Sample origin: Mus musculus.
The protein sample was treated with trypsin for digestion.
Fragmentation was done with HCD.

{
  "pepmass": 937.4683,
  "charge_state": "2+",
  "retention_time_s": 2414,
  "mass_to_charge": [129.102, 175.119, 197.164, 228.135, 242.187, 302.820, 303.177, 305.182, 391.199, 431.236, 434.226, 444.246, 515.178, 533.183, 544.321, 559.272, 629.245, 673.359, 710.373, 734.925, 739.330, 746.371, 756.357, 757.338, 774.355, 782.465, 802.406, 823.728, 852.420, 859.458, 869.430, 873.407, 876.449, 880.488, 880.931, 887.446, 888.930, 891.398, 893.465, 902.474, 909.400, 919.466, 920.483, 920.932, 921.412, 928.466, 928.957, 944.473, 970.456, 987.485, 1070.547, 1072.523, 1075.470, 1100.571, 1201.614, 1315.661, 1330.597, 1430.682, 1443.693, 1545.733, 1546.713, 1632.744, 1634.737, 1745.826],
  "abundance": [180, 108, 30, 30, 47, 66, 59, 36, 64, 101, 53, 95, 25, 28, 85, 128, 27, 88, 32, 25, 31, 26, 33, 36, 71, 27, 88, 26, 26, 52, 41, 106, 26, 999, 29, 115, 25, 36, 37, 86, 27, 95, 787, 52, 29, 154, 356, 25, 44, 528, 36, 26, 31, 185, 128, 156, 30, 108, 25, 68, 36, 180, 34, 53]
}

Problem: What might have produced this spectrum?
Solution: {"KLSDDNTIGQEEIQQR": 0.99}

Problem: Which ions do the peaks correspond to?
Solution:
ion	m/z
y1	175.119
b2	242.187
y2	303.177
y3	431.236
b4	444.246
y4	544.321
b5	559.272
y5	673.359
a7	746.371
b7-H2O	756.357
b7-NH3	757.338
b7	774.355
y6	802.406
b8-H2O	869.430
y15^2	873.407
b8	887.446
prec-H2O^2	928.466
prec-NH3^2	928.957
b9	944.473
y8-NH3	970.456
y8	987.485
b10	1072.523
y9	1100.571
y10	1201.614
y11	1315.661
b12	1330.597
y12	1430.682
b13	1443.693
y14	1632.744
y15	1745.826

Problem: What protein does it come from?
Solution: Spectrin alpha chain, non-erythrocytic 1 (Sptan1, P16546), residues 1829 to 1844.

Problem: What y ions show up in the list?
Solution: y1, y2, y3, y4, y5, y6, y8, y9, y10, y11, y12, y14 and y15.